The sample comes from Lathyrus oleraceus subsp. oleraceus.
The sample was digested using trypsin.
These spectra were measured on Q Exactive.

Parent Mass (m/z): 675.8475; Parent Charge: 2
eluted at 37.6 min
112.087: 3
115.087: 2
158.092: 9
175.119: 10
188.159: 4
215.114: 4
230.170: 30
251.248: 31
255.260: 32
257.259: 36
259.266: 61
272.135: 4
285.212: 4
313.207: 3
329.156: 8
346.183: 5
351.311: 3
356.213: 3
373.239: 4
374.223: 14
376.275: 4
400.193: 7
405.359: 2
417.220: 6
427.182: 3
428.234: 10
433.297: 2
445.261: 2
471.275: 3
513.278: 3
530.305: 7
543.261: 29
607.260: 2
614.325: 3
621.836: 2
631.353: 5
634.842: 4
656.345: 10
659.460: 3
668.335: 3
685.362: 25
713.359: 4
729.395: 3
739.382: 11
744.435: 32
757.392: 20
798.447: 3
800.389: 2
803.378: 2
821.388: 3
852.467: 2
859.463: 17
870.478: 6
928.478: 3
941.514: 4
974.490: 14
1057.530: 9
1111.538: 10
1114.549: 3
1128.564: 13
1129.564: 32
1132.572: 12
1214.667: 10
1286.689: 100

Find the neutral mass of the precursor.
Computed: 1349.680 Da. Method: (m/z − 1.00728) × 2.

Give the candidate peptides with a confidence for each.
[+229.1629]-M[+15.9949]DDLTIAGGGR, very high

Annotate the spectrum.
y1 (175.12), y4 (346.18), y5 (417.22), y6 (530.31), y7 (631.35), y8 (744.44), y9 (859.46), y10 (974.49), b3 (607.26), b5 (821.39), y1-NH3 (158.09), y2-NH3 (215.11), y3-NH3 (272.14), y4-NH3 (329.16), y5-NH3 (400.19), y6-NH3 (513.28), y7-NH3 (614.33), b2-CH4SO (428.23), b3-CH4SO (543.26), b4-CH4SO (656.35), b5-CH4SO (757.39), b5-H2O (803.38), b6-CH4SO (870.48), b7-CH4SO (941.51), imm(R-NH3) (112.09), tag ion (230.17)

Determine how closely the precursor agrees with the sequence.
Theoretical m/z 675.8479; mass error -0.6 ppm.

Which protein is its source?
Late embryogenesis abundant protein ECP63-like domain-containing protein (KIW84_031478, A0A9D4XRX4, Pisum sativum), residues 359 to 369.